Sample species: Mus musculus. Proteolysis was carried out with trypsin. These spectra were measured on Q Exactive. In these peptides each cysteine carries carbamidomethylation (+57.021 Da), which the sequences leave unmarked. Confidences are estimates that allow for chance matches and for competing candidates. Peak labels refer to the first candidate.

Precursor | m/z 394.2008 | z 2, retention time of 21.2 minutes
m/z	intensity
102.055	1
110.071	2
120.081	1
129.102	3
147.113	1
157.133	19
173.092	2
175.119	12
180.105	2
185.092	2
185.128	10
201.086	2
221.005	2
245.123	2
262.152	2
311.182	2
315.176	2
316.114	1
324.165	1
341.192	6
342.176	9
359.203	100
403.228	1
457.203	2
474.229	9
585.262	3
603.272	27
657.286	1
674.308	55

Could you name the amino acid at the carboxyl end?
It is arginine (R).

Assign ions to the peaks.
175.119 -> y1 | 262.152 -> y2 | 359.203 -> y3 | 474.229 -> y4 | 603.272 -> y5 | 674.308 -> y6 | 185.128 -> b2 | 245.123 -> y2-NH3 | 341.192 -> y3-H2O | 342.176 -> y3-NH3 | 457.203 -> y4-NH3 | 585.262 -> y5-H2O | 657.286 -> y6-NH3 | 157.133 -> a2 | 173.092 -> internal-AE-CO | 185.092 -> internal-PS | 201.086 -> internal-AE | 316.114 -> internal-AED | 102.055 -> immonium E

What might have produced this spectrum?
1. IAEDPSR [very high]